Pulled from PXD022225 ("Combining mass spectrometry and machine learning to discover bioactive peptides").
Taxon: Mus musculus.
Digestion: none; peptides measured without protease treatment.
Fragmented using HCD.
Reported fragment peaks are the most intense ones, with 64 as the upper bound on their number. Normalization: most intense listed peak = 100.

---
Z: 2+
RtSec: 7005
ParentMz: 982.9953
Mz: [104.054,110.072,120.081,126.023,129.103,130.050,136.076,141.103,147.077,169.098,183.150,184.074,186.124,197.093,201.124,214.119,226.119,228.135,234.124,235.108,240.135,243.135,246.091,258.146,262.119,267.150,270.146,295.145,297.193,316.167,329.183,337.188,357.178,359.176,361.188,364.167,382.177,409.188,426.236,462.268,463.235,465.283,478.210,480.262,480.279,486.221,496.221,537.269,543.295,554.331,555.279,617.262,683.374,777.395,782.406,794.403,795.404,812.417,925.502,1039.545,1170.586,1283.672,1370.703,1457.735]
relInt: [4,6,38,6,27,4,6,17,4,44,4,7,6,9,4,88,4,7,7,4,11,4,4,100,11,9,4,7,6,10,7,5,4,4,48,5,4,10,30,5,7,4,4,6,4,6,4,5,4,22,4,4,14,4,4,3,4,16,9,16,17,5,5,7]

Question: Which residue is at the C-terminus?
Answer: Alanine, A.

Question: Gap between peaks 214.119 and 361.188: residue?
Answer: Subtraction gives 147.069, which matches the residue mass of phenylalanine (F) (147.068).

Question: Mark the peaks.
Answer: y3 +PAA (258.146) | y4 +A (329.183) | y5 +P (426.236) | y6 +K (554.331) | y7 +E (683.374) | y8 +E (812.417) | y9 +L (925.502) | y10 +N (1039.545) | y11 +M (1170.586) | y12 +L (1283.672) | y13 +S (1370.703) | y14 +S (1457.735) | b2 +VN (214.119) | b3 +F (361.188) | b7 (795.404) | y3-H2O (240.135) | y8-H2O (794.403) | b2-NH3 (197.093) | b7-H2O (777.395) | a2 (186.124) | internal-PA-CO (141.103) | internal-PA (169.098) | internal-SL (201.124) | internal-NL (228.135) | internal-NF-CO (234.124) | internal-FS (235.108) | internal-LE (243.135) | internal-MN (246.091) | internal-NF (262.119) | internal-FF-CO (267.150) | internal-FF (295.145) | internal-KPA (297.193) | internal-PAPA (337.188) | internal-NLE (357.178) | internal-LMN (359.176) | internal-FFS-H2O (364.167) | internal-FFS (382.177) | internal-NFF (409.188) | internal-NLEE (486.221) | internal-NFFS (496.221) | M immonium (104.054) | F immonium (120.081)

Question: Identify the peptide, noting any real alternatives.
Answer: VNFFSSLMNLEEKPAPAA
How sure: 99%

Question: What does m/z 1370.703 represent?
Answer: The ion y13 gives the peak at m/z 1370.703; it corresponds to the last 13 residues (SLMNLEEKPAPAA), charge 1+.

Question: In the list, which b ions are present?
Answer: b2, b3 and b7.

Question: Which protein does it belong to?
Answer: Apolipoprotein A-II (Apoa2, P09813), residues 84 to 101.